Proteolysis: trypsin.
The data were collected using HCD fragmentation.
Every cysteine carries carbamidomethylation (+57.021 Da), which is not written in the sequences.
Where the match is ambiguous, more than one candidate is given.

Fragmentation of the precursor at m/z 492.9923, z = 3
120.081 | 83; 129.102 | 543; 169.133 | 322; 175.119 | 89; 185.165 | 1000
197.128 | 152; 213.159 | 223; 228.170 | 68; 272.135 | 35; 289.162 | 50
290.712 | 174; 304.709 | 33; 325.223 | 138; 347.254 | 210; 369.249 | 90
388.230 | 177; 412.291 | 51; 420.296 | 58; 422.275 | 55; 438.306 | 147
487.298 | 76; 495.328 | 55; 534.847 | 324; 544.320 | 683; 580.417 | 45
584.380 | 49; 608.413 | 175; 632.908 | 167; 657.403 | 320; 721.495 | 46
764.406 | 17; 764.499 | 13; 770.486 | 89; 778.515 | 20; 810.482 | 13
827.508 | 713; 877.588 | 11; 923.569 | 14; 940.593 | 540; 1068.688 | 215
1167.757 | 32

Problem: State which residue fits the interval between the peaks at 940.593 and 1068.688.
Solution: It works out to 128.095, which fits lysine (K) (residue mass 128.095).

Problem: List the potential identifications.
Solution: VIPVKLGIIGVVNR - near certain

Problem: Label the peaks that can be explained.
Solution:
185.165 → a2
827.508 → y8
544.320 → y5
940.593 → y9
534.847 → y10^2+
169.133 → int. PV-CO
657.403 → y6
213.159 → b2
1068.688 → y10
388.230 → y3
608.413 → int. PVKLGI
632.908 → y12^2+
197.128 → int. PV
438.306 → int. IPVK
325.223 → int. PVK
369.249 → int. IGVV
175.119 → y1
770.486 → y7
487.298 → y4
228.170 → int. VK
422.275 → y12^3+
495.328 → int. PVKLG
412.291 → int. KLGI
289.162 → y2
584.380 → y11^2+
272.135 → y2-NH3
1167.757 → y11
923.569 → y9-NH3
810.482 → y8-NH3